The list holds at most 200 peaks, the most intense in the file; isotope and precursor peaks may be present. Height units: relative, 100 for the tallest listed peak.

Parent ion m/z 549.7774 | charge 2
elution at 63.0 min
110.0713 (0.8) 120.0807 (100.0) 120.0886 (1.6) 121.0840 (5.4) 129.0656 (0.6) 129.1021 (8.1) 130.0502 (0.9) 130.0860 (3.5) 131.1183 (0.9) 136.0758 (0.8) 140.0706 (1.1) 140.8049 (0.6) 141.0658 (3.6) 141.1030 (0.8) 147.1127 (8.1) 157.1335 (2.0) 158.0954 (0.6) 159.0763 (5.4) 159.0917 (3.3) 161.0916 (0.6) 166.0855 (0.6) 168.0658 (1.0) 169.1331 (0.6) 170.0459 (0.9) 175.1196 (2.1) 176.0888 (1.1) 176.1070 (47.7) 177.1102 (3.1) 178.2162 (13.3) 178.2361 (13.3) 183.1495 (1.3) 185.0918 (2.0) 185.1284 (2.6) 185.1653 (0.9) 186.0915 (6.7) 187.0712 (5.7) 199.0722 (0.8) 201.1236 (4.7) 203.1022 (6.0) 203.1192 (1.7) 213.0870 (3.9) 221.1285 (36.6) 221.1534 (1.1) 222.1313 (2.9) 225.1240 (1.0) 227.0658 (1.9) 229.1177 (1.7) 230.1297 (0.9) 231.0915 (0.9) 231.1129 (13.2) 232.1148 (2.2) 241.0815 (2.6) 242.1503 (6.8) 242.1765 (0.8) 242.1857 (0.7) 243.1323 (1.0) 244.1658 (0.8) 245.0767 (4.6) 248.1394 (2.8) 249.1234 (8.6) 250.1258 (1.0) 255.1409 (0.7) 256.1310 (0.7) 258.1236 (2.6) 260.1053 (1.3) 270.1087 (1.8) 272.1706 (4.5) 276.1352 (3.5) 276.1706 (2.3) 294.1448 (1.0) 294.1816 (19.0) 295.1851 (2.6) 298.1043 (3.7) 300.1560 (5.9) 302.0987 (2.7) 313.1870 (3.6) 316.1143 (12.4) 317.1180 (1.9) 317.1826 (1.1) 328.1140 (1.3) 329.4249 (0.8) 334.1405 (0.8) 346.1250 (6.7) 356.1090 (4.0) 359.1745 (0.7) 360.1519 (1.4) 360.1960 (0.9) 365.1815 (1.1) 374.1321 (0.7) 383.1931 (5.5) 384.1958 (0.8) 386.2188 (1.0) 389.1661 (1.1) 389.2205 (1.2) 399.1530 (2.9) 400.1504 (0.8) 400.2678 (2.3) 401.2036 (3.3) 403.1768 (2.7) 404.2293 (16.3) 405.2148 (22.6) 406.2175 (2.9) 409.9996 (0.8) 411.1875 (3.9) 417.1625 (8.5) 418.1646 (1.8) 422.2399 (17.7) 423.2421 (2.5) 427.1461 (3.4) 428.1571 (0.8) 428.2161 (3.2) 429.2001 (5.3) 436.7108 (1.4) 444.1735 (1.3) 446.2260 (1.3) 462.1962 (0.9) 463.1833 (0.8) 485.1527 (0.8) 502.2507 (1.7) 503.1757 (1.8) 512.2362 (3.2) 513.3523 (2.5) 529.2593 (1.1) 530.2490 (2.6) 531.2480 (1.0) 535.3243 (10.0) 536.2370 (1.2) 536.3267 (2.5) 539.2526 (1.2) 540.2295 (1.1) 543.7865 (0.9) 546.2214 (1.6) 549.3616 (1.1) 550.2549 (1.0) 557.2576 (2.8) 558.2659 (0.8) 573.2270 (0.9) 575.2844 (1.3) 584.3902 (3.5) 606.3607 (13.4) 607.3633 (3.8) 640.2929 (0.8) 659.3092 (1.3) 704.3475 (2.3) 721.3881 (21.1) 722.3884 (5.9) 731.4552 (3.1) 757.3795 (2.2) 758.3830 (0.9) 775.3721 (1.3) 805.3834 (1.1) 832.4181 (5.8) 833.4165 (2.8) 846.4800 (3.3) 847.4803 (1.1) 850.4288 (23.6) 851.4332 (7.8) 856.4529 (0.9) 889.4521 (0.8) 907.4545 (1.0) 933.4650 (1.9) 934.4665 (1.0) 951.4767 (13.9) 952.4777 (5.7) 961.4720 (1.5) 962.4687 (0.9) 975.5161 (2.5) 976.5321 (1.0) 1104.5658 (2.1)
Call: FTEDAIQFK (near certain)
Chemical formula: C51H75N11O16; Calculated mass: 1097.5393 Da; Bonds covered: 8 of 8; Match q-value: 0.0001; Measured neutral mass: 1097.540 Da; Stretches of unproven order: none
Fragment assignments:
- 120.0807: Imm-F
- 121.0840: Imm-F 13C
- 129.1021: y1-H2O
- 130.0860: y1-NH3
- 147.1127: y1
- 157.1335: internal-AI-CO
- 159.0763: internal-DA-CO
- 185.1284: internal-AI
- 187.0712: internal-DA
- 221.1285: a2
- 222.1313: a2 13C
- 227.0658: internal-ED-H2O
- 231.1129: b2-H2O
- 232.1148: b2-H2O 13C
- 242.1503: internal-IQ
- 245.0767: internal-ED
- 248.1394: internal-QF-CO
- 249.1234: b2
- 250.1258: b2 13C
- 276.1352: internal-QF
- 276.1706: y2-H2O
- 294.1816: y2
- 295.1851: y2 13C
- 298.1043: internal-EDA-H2O
- 300.1560: internal-DAI
- 313.1870: internal-AIQ
- 316.1143: internal-EDA
- 317.1180: internal-EDA 13C
- 328.1140: internal-TED-H2O
- 346.1250: internal-TED
- 360.1519: b3-H2O
- 389.2205: internal-IQF
- 404.2293: y3-H2O
- 405.2148: y3-NH3
- 406.2175: y3-NH3 13C
- 417.1625: internal-TEDA
- 418.1646: internal-TEDA 13C
- 422.2399: y3
- 423.2421: y3 13C
- 428.2161: internal-DAIQ
- 429.2001: internal-EDAI
- 535.3243: y4
- 536.3267: y4 13C
- 546.2214: b5-H2O
- 606.3607: y5
- 607.3633: y5 13C
- 659.3092: b6-H2O
- 721.3881: y6
- 722.3884: y6 13C
- 832.4181: y7-H2O
- 833.4165: y7-H2O 13C
- 850.4288: y7
- 851.4332: y7 13C
- 933.4650: y8-H2O
- 934.4665: y8-H2O 13C
- 951.4767: y8
- 952.4777: y8 13C

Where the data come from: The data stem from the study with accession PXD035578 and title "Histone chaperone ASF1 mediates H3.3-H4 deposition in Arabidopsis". The sample analysed here came from Arabidopsis thaliana. The sample: strain: Col-0; method: IP-MS, 140 min gradient, Orbitrap. Proteins were cut into peptides with trypsin. Fragmentation | HCD.